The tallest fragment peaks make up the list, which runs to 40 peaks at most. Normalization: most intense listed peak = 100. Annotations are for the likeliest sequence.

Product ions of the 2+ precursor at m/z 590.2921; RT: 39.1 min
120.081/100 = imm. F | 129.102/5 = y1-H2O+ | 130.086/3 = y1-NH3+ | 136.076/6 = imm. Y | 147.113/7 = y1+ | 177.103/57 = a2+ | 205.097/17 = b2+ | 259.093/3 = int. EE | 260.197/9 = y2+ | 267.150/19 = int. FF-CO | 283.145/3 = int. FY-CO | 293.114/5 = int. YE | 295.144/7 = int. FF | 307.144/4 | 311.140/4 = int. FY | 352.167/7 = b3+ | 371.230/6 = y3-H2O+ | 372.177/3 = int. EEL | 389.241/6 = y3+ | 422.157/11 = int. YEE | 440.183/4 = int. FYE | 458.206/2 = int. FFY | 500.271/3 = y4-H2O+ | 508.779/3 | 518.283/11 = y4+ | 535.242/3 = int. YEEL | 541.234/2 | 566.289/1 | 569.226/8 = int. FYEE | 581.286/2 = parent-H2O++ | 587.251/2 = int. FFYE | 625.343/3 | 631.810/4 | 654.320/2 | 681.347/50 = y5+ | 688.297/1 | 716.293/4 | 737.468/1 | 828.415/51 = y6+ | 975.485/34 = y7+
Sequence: GFFFYEELK (confident)
Molecular formula: C60H78N10O15 | Calculated mass: 1178.5648 Da | From protein: O-phospho-L-seryl-tRNA:Cys-tRNA synthase (MMP1240, Q6LXV6) | Residues: 330-338 | Species: Methanococcus maripaludis | Observed mass: 1178.570 Da | Order taken from the database: G1-F2

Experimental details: The study covers Nitratidesulfovibrio vulgaris str. Hildenborough and Methanococcus maripaludis S2. Recorded for this sample: treatment: monoculture; material: whole cells; medium: CCMA medium, anaerobic, 37 °C; time: stationary phase. Digestion enzyme: trypsin. Instrument used: Orbitrap Exploris 480. Fragmentation used: HCD.